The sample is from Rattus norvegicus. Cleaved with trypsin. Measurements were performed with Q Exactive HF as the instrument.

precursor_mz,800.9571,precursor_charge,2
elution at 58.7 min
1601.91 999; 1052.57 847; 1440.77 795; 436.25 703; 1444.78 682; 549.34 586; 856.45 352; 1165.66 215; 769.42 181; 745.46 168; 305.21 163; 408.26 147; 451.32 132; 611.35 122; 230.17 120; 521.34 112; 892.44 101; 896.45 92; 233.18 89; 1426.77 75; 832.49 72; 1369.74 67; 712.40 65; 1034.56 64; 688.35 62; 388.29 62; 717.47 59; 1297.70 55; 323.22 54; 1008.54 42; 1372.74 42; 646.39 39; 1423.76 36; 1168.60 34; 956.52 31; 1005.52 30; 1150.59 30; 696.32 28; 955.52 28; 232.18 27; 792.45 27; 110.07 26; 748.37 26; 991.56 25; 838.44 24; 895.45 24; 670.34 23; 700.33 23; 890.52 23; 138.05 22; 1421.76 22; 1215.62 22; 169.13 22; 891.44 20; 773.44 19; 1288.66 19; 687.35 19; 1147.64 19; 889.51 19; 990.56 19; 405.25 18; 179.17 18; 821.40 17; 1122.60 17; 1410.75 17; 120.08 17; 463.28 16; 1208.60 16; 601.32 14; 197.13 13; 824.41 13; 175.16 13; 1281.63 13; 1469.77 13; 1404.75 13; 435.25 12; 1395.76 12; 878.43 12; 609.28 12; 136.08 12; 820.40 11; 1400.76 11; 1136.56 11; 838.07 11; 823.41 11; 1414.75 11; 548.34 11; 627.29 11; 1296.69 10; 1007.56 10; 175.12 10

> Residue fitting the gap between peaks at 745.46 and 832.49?
That is a gap of 87.03, so it matches serine (S) (residue mass 87.03).

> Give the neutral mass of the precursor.
The calculation (m/z − 1.00728) × 2 returns 1599.900 Da.

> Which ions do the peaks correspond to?
| m/z | ion |
|---|---|
| 169.13 | int. PV-CO |
| 197.13 | int. PV |
| 305.21 | tag ion |
| 408.26 | a1 |
| 436.25 | b1 |
| 451.32 | y1 |
| 521.34 | a2 |
| 549.34 | b2 |
| 611.35 | y2 |
| 646.39 | b3 |
| 712.40 | y3 |
| 717.47 | a4 |
| 745.46 | b4 |
| 769.42 | y4 |
| 832.49 | b5 |
| 838.44 | y5-H2O |
| 856.45 | y5 |
| 889.51 | b6 |
| 955.52 | y6 |
| 956.52 | y6 M+1 |
| 990.56 | b7 |
| 1034.56 | y7-H2O |
| 1052.57 | y7 |
| 1122.60 | a8 |
| 1147.64 | y8-H2O |
| 1150.59 | b8 |
| 1165.66 | y8 |

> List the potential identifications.
(tmtpro)-MLPVSGTC(cam)K(tmtpro)
How sure: 99%

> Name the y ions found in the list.
y1, y2, y3, y4, y5, y6, y7 and y8.

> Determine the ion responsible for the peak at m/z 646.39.
It is b3 at m/z 646.39: the first 3 residues (MLP), charge 1+.